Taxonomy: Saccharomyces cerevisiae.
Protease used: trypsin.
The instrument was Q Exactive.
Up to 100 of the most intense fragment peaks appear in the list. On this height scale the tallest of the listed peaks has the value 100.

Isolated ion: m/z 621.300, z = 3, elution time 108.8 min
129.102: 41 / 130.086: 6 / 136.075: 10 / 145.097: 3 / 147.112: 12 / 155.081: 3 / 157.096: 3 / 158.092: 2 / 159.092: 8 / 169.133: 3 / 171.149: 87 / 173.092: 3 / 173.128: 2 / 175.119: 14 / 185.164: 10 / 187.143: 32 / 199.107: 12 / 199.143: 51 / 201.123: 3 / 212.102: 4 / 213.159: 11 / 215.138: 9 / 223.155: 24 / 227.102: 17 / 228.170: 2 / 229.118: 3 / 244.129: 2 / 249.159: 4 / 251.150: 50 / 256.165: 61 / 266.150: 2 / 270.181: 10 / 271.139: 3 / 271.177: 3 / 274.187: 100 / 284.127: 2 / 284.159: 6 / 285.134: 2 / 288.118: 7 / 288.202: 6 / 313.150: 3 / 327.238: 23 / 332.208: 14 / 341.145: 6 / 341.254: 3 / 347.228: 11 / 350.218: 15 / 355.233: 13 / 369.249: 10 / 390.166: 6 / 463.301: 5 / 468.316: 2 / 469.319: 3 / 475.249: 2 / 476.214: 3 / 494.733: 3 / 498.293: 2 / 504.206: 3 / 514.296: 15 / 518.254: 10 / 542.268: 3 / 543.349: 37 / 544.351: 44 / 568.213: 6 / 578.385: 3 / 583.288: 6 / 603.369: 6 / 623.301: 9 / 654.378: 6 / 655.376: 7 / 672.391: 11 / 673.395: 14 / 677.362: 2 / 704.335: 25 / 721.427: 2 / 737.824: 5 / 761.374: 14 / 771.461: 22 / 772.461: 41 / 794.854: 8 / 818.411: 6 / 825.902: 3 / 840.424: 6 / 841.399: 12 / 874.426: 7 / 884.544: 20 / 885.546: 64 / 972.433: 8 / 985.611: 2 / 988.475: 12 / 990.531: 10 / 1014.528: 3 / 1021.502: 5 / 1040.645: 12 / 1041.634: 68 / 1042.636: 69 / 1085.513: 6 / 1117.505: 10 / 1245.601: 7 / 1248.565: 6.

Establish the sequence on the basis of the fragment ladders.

With m/z 621.300 and charge 3+, the precursor has a neutral mass of 1860.878 Da.

In the y series, reading runs from the C-terminus and begins at water plus a proton (19.018):
y1 175.119: +156.101 = R
y2 274.187: +99.068 = V
y4 518.254: +244.067 = a gap (could be D + E, in either order)
y5 704.335: +186.081 = W
y6 841.399: +137.064 = H
y7 988.475: +147.076 = F
y8 1117.505: +129.030 = E
y9 1245.601: +128.096 = K
Remainder from the last y ion to MH+: 616.28 = residues left unassigned

Series: b; read from: N-terminus; start: a proton (1.007):
b? 212.102: +211.095 = a gap (could be N + P, in either order)
b? 341.145: +129.043 = E
b? 504.206: +163.061 = Y
b? 874.426: +370.220 = residues left unassigned
b? 1021.502: +147.076 = F

The complement of y 1245.601 lies 113.09 from b 504.206: L/I

That gives (211.095 Da)EYLKEFHW(244.067 Da)VR; these steps do not settle the rest. Read L as L or I.

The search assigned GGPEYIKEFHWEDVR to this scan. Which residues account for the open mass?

The gap of 211.095 is GGP, calculated 211.096.
The gap of 244.067 is ED, calculated 244.070.
Peptide mass: 1860.879 Da (calculated).

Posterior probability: 99%
Peak annotations:
175.119 → y1
274.187 → y2
518.254 → y4
704.335 → y5
841.399 → y6
988.475 → y7
494.733 → y7++
1117.505 → y8
1245.601 → y9
623.301 → y9++
761.374 → y11++
825.902 → y12++
583.288 → y13+++
212.102 → b3
341.145 → b4
504.206 → b5
874.426 → b8
1021.502 → b9
794.854 → b13++
158.092 → y1-NH3
313.150 → a4
476.214 → a5
136.075 → imm Y
159.092 → imm W
Probable second peptide in the scan: VVGVIVEPVSIK (2+), giving y1 147.112, b2 199.143, b3 256.165, y3 347.228, b4 355.233, b5 468.316, y5 543.349, y6 672.391, y7 771.461, y8 884.544